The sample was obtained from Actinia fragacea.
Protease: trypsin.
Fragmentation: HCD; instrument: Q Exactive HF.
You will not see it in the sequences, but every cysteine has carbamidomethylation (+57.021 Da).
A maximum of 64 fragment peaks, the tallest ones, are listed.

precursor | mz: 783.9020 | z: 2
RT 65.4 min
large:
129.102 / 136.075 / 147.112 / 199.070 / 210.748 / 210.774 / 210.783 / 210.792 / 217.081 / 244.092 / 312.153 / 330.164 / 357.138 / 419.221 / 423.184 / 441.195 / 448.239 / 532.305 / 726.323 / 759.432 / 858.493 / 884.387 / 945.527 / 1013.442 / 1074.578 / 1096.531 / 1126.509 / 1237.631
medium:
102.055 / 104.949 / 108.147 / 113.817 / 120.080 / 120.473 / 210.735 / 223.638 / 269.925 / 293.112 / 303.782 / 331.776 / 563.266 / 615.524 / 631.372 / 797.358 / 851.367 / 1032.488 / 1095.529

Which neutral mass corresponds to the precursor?
1565.789 Da, from (m/z − 1.00728) × 2.

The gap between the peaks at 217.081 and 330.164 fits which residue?
The observed gap, 113.083, agrees with the residue mass of leucine or isoleucine (L/I), 113.084.

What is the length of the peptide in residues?
It contains 15 residues.

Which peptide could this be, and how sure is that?
DTLYESVGAVLQGSK 99%

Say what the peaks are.
147.11 → y1
419.22 → y4
532.31 → y5
631.37 → y6
759.43 → y8
858.49 → y9
945.53 → y10
1074.58 → y11
1237.63 → y12
217.08 → b2
330.16 → b3
129.10 → y1-H2O
199.07 → b2-H2O
312.15 → b3-H2O
293.11 → int YE
102.06 → imm E
136.08 → imm Y

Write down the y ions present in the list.
y1, y4, y5, y6, y8, y9, y10, y11 and y12.

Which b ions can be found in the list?
b2 and b3.

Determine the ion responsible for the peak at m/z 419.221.
The m/z 419.221 peak is y4, meaning the last 4 residues (QGSK), charge 1+.